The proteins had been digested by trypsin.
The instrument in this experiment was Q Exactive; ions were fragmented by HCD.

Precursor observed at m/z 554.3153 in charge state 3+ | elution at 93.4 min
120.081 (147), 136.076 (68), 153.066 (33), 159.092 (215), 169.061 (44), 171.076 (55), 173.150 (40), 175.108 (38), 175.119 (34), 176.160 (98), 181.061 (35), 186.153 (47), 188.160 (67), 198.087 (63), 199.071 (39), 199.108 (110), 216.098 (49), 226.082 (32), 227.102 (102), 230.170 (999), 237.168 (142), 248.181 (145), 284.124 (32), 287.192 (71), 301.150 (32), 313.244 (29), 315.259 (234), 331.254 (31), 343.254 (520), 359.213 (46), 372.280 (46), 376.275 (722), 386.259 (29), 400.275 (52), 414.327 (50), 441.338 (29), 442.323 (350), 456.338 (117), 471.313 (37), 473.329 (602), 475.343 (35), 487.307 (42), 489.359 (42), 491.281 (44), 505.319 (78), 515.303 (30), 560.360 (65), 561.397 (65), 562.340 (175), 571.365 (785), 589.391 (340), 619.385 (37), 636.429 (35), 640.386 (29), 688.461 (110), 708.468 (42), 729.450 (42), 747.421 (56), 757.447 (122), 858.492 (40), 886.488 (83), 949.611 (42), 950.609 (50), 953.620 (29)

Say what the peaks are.
376.275 -> y1 +K[TMT6plex], 473.329 -> y2 +P, 237.168 -> y2^2+, 560.360 -> y3 +S, 343.254 -> b1 +[TMT6plex]-I, 456.338 -> b2 +L, 571.365 -> b3 +D, 757.447 -> b4 +W, 886.488 -> b5 +E, 315.259 -> a1, 729.450 -> a4, 858.492 -> a5, 198.087 -> int(NT-H2O), 216.098 -> int(NT), 159.092 -> imm(W), 230.170 -> cleaved tag

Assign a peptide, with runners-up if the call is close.
[TMT6plex]-ILDWENTSPK[TMT6plex], confident, 99%